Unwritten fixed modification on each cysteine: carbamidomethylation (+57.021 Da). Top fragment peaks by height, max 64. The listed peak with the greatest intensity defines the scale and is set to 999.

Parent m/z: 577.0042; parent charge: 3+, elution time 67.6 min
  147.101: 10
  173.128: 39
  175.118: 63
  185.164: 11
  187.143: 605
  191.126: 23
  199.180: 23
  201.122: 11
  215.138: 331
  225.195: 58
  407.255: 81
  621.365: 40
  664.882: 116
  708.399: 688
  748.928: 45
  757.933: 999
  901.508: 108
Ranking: {"TLVSSSLIDRVAAAIGR": 0.90}
Mods: none | Bonds covered: 6 of 16 | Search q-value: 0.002 | Precursor neutral mass: 1727.991 Da | Order taken from the database: T1-L2, S6-D9, R10-G16
Assigned peaks: int(SL-CO) 173.128 | y1 175.118 | a2 187.143 | int(SL) 201.122 | b2 215.138 | y8++ 407.255 | y12++ 621.365 | y13++ 664.882 | y14++ 708.399 | y15-H2O++ 748.928 | y15++ 757.933

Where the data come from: Conditions of this sample: organism: Homo sapiens; material: dental calculus (ancient). The protease used was trypsin. Recorded on Q Exactive HF.